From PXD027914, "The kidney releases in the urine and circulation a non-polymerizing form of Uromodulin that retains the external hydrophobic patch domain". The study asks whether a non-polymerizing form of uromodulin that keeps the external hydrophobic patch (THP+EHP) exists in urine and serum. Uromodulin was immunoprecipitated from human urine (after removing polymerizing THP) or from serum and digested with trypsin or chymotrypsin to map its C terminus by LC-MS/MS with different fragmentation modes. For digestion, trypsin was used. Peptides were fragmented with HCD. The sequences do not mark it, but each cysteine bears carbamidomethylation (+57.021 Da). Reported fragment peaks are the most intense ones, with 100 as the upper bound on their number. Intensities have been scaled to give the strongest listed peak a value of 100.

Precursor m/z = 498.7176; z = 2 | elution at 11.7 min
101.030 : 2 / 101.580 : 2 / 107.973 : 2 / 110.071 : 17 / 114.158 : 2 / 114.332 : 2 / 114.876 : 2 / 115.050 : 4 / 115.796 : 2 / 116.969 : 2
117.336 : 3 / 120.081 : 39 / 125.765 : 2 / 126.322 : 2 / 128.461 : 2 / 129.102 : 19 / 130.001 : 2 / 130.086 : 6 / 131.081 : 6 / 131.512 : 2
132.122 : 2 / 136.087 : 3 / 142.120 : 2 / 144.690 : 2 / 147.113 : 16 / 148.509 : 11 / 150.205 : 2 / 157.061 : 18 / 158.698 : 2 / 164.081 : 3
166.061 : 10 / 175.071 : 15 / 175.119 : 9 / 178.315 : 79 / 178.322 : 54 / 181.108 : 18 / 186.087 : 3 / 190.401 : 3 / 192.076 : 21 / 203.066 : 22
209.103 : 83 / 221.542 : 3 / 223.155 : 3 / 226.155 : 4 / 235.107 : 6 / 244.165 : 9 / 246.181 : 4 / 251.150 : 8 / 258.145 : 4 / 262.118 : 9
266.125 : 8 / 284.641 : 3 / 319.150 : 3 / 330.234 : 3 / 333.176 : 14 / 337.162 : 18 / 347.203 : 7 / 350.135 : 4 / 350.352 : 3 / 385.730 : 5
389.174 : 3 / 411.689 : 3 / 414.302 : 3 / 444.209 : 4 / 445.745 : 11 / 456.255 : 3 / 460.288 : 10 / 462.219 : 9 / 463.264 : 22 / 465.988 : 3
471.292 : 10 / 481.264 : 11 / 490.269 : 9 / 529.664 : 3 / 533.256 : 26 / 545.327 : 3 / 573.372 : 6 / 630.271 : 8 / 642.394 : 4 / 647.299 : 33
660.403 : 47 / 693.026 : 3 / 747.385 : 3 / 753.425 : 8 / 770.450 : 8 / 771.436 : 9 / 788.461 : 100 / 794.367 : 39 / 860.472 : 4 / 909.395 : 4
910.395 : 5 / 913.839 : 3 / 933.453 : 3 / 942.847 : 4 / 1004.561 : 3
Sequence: SDFNAEGEK
Confidence in the match: confident
Also possible: none close
Elemental formula: C41H61N11O18
Precursor mass error: +1.0 ppm
Matched intensity: 25%
Stretches of unproven order: G7-E8
Peak identities:
| m/z | ion |
|---|---|
| 120.081 | F immonium |
| 129.102 | y1-H2O |
| 130.086 | y1-NH3 |
| 147.113 | y1 |
| 175.071 | a2 |
| 203.066 | b2 |
| 258.145 | y2-H2O |
| 333.176 | y3 |
| 350.135 | b3 |
| 389.174 | y7-NH3++ |
| 444.209 | y4-H2O |
| 462.219 | y4 |
| 533.256 | y5 |
| 630.271 | y6-NH3 |
| 647.299 | y6 |
| 794.367 | y7 |
| 909.395 | y8 |